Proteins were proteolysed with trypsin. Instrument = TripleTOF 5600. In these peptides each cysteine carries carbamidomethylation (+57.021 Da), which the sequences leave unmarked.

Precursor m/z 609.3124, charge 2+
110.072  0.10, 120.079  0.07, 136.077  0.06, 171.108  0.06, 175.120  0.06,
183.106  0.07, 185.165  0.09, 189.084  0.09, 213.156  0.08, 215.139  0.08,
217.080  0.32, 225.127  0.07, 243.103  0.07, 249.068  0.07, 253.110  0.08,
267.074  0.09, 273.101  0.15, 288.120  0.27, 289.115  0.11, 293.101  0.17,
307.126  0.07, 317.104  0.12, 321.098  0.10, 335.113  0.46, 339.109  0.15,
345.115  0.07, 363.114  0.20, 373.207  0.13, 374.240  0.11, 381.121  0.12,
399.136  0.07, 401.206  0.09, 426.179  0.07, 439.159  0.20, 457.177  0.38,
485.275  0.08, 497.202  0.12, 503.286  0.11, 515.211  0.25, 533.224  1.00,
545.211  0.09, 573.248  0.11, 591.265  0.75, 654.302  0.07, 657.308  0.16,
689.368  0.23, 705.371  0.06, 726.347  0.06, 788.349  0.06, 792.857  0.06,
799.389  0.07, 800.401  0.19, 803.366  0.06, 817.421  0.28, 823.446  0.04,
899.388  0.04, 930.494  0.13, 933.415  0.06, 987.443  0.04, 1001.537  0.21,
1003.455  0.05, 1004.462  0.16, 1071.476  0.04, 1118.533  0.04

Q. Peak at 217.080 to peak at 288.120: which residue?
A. The gap is 71.040, which matches alanine (A), residue mass 71.037.

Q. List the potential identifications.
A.
1. SEAIQWENIK (confidence 99%)

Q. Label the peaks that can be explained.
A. 217.080 b2, 817.421 y6, 288.120 b3, 689.368 y5, 1001.537 y8, 800.401 y6-NH3, 930.494 y7, 373.207 a4, 374.240 y3, 503.286 y4, 189.084 a2, 401.206 b4, 485.275 y4-H2O

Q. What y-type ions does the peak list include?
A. y3, y4, y5, y6, y7 and y8.

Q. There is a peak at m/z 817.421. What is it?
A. The ion at m/z 817.421 is y6, corresponding to the last 6 residues (QWENIK), charge 1+.

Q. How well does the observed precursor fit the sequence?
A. The m/z calculates to 609.3117, so the error is +1.2 ppm.